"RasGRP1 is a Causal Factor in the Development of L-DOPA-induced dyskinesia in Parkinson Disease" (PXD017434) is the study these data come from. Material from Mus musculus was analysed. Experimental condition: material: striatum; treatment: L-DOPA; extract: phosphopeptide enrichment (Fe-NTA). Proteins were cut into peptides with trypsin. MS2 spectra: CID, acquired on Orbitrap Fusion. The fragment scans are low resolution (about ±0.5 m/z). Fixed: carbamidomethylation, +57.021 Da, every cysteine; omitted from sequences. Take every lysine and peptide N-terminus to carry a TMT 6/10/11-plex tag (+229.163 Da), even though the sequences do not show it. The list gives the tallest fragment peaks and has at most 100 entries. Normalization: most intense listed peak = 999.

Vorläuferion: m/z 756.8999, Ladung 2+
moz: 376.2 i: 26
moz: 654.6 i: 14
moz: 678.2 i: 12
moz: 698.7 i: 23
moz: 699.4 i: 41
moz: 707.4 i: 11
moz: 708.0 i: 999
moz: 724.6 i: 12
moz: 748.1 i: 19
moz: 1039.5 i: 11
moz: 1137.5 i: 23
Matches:
1) ALGNS[+79.9663]NRDK	90%
Calculated mass: 1511.7863 Da; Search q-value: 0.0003; Observed mass: 1511.785 Da
Marked peaks: 376.2 -> y1, 708.0 -> precursor-H3PO4++, 1039.5 -> b8-H3PO4, 1137.5 -> b8